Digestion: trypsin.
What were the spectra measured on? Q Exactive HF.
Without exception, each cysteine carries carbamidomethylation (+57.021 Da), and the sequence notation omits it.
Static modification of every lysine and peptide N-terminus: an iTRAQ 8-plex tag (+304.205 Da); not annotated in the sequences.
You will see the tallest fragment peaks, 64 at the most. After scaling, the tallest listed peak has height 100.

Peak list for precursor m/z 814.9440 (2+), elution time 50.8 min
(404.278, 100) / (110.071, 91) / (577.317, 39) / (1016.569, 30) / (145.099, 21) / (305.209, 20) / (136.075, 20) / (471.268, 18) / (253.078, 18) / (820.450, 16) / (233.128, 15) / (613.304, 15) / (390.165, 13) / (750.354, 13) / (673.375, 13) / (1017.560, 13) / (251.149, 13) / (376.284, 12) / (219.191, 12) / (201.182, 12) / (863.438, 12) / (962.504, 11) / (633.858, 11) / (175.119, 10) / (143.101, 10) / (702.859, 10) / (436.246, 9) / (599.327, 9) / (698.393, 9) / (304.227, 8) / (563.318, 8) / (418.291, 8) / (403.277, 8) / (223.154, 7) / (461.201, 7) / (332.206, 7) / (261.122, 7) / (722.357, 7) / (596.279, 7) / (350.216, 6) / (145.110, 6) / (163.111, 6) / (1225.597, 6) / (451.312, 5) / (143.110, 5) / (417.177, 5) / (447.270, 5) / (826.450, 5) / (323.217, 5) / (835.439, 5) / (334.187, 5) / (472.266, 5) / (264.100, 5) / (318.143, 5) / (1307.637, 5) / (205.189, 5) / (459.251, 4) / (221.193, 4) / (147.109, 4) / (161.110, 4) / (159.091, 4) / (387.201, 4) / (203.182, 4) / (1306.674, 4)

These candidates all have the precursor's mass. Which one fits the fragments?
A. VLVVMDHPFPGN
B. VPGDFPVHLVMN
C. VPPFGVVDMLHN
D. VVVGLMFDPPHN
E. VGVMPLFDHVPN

Select B (VPGDFPVHLVMN).

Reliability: 99%
Matched peaks: 404.278 (b1), 110.071 (imm. H), 577.317 (b8²⁺), 1016.569 (b7), 305.209 (whole tag), 820.450 (b5), 613.304 (y5), 673.375 (b4), 251.149 (internal HL), 376.284 (a1), 633.858 (b9²⁺), 223.154 (internal HL-CO), 596.279 (y5-NH3), 350.216 (internal VHL), 1225.597 (y11), 417.177 (internal PGDF), 447.270 (internal PVHL), 334.187 (internal PVH), 264.100 (y2)